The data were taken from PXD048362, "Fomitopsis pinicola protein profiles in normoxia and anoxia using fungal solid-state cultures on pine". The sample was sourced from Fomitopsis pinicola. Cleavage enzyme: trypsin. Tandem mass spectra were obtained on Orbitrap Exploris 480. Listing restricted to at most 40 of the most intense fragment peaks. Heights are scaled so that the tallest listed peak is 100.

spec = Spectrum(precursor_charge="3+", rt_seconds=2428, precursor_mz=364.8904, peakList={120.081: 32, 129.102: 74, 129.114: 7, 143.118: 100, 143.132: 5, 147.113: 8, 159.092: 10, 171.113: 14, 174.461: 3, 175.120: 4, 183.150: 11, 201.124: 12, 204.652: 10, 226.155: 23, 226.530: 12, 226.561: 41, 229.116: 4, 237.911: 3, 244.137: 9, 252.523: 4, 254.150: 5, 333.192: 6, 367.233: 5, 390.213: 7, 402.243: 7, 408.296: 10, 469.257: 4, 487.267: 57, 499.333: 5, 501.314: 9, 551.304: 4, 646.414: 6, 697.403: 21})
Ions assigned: 147.113 (y1), 333.192 (y2), 390.213 (y3), 487.267 (y4), 244.137 (y4(2+)), 697.403 (y6), 171.113 (b2), 129.102 (y1-H2O), 469.257 (y4-H2O), 143.118 (a2), 226.155 (internal-PK), 159.092 (imm(W))
Candidate sequences: {"GIPKPIPGWK": "99%"}
PTMs: none; Calculated mass: 1091.6492 Da; Error: +0.2 ppm; Matched intensity: 63%; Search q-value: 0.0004; Neutral mass: 1091.649 Da